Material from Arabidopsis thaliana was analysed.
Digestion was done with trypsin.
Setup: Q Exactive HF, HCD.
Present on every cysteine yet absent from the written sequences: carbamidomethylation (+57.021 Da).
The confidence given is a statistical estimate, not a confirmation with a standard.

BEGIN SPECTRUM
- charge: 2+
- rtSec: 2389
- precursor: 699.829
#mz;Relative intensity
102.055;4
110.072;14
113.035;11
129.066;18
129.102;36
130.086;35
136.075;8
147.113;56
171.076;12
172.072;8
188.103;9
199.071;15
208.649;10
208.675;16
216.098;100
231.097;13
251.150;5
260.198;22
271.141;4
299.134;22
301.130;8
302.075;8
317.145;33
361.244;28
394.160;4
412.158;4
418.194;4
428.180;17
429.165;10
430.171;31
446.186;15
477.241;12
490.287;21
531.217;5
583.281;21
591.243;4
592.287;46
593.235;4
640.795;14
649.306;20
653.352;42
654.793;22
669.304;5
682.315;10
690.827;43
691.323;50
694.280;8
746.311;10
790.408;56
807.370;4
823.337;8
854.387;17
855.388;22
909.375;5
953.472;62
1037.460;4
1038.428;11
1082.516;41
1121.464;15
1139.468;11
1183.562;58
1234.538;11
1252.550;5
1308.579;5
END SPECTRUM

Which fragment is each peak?
147.113 (y1), 260.198 (y2), 361.244 (y3), 490.287 (y4), 653.352 (y5), 790.408 (y6), 953.472 (y7), 477.241 (y7++), 1082.516 (y8), 1183.562 (y9), 592.287 (y9++), 649.306 (y10++), 216.098 (b2), 317.145 (b3), 446.186 (b4), 746.311 (b6), 909.375 (b7), 1038.428 (b8), 1139.468 (b9), 1252.550 (b10), 129.102 (y1-H2O), 130.086 (y1-NH3), 583.281 (y9-H2O++), 640.795 (y10-NH3++), 199.071 (b2-NH3), 299.134 (b3-H2O), 428.180 (b4-H2O), 429.165 (b4-NH3), 591.243 (b5-H2O), 1121.464 (b9-H2O), 1234.538 (b10-H2O), 188.103 (a2), 418.194 (a4), 690.827 (prec-H2O++), 691.323 (prec-NH3++), 231.097 (int. TE), 301.130 (int. YH), 394.160 (int. TEY), 430.171 (int. EYH), 531.217 (int. TEYH), 593.235 (int. EYHY), 102.055 (imm(E)), 110.072 (imm(H)), 136.075 (imm(Y))

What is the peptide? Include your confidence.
{"TNTEYHYETLK": 0.99}